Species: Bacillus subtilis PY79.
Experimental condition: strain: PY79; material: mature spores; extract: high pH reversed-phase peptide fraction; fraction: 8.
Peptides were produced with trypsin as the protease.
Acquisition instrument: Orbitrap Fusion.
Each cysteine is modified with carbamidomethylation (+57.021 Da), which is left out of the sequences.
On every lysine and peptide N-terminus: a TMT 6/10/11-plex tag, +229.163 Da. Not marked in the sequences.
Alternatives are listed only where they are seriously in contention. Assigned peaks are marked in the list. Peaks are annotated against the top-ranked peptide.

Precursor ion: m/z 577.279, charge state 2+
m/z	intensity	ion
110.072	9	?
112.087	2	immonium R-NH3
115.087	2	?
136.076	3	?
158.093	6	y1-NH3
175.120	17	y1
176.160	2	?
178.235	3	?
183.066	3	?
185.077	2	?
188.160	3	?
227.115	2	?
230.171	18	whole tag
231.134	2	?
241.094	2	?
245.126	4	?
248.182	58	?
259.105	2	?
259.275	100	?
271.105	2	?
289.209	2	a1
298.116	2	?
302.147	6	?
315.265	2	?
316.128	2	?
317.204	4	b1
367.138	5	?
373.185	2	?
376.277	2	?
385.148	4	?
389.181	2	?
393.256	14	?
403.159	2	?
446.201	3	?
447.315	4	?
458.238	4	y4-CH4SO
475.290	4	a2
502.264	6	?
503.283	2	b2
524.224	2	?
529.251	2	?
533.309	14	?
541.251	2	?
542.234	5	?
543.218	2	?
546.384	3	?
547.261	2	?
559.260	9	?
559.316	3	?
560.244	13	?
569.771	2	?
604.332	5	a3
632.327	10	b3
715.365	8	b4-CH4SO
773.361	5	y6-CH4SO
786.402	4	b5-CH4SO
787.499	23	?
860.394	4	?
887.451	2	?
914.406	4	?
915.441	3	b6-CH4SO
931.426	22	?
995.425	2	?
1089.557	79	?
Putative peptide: SWEM[Oxidation]AER
Certainty: 90%
Competing matches: none
Calculated monoisotopic mass: 1152.5436 Da
Share of listed intensity explained: 17%
Bonds covered: 4 of 6
Source protein: Stage V sporulation protein AD (spoVAD, P40869)
Position in protein: 50-56
Measured neutral mass: 1152.543 Da
Order not shown by the fragments: M4-E6